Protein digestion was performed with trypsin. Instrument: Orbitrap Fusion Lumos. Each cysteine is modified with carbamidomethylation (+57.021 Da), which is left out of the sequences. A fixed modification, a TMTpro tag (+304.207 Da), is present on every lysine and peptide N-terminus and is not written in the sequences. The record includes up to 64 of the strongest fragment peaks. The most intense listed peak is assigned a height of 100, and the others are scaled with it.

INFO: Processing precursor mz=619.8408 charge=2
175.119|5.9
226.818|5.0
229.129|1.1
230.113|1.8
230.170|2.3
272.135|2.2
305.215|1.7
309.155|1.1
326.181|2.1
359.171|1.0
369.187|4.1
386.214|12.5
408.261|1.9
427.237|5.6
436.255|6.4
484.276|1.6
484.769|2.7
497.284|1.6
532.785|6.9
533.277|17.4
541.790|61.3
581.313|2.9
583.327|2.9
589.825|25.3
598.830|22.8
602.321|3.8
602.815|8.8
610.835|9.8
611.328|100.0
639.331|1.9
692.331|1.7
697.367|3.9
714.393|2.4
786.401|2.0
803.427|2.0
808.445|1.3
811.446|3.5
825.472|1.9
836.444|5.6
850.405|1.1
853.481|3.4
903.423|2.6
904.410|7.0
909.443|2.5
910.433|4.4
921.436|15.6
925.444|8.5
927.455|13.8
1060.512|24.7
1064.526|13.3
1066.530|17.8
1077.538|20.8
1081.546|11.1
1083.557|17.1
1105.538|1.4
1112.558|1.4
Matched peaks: 175.119 y1; 386.214 y3; 803.427 y6; 436.255 b1; 583.327 b2; 697.367 b3; 427.237 b4^2; 532.785 b6^2; 272.135 y2-NH3; 369.187 y3-NH3; 639.331 y5-NH3; 786.401 y6-NH3; 836.444 b4-NH3; 408.261 a1; 610.835 precursor-H2O^2; 611.328 precursor-NH3^2; 305.215 whole tag
Likeliest peptide: MFNRPNR (very likely, 95%)
Modifications: only the fixed ones; Elemental formula: C47[13C]7H88N16[15N]2O13S; Theoretical neutral mass: 1237.6675 Da; Error: -0.3 ppm; Matched intensity: 34%; Bond coverage: 5 of 6; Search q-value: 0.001; Observed mass: 1237.667 Da; Stretches of unproven order: P5-N6